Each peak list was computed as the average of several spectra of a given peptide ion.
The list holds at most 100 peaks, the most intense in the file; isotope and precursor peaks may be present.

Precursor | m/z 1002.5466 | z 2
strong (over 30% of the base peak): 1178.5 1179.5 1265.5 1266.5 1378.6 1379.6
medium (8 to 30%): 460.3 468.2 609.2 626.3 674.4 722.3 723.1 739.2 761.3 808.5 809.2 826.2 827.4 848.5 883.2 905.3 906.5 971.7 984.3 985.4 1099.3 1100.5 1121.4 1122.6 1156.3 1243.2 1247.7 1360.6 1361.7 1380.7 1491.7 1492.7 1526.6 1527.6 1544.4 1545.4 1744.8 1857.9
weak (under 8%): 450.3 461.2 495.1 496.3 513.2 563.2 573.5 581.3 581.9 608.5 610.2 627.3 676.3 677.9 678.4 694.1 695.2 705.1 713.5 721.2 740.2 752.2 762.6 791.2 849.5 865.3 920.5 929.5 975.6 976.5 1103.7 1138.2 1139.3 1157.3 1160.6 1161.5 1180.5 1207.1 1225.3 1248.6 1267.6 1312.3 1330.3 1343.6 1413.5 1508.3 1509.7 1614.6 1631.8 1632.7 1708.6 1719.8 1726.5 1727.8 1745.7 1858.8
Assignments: y13 at 1265.5, y14 at 1378.6, y12 at 1178.5, y14 iso1 at 1379.6, y13 iso1 at 1266.5, y12 iso1 at 1179.5, y9 at 905.3, y4 at 460.3, b16 at 1544.4, b7-NH3 at 722.3, y11 at 1121.4, b11 at 1099.3, b16-H2O at 1526.6, y15 at 1491.7, b6 at 626.3, b6-NH3 at 609.2, b7 at 739.2, y7 at 761.3, y8 at 848.5, b8 at 826.2, y11 iso1 at 1122.6, y15 iso1 at 1492.7, b16 iso1 at 1545.4, b8-NH3 at 809.2, y14-H2O at 1360.6, b9 at 883.2, b19 at 1857.9, y14-H2O iso1 at 1361.7, b11 iso1 at 1100.5, y6 at 674.4, b18 at 1744.8, b12 at 1156.3, y12-H2O at 1160.6, b13-H2O at 1225.3, b18-NH3 at 1727.8, b5 at 513.2, b7 iso1 at 740.2, b9-H2O at 865.3, b6 iso1 at 627.3, b6-NH3 iso1 at 610.2, y8 iso1 at 849.5, b17 iso1 at 1632.7, b17 at 1631.8, b19 iso1 at 1858.8, b7-H2O at 721.2, b18 iso1 at 1745.7, y17 at 1719.8, y4 iso1 at 461.2, b12 iso1 at 1157.3, b17-NH3 at 1614.6, b5-H2O at 495.1, b14 at 1330.3, b15-H2O at 1413.5
Shortlist: {"NGLDLILSGDTGSSTISLLK": 0.99}
Modified residues: none; Calculated mass: 2003.0787 Da; Matched intensity: 74%; Cleavages seen: 14 of 19

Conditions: Taxon: Escherichia coli. The experiment used CID for fragmentation. MS2 resolution: low (0.5 m/z tolerance).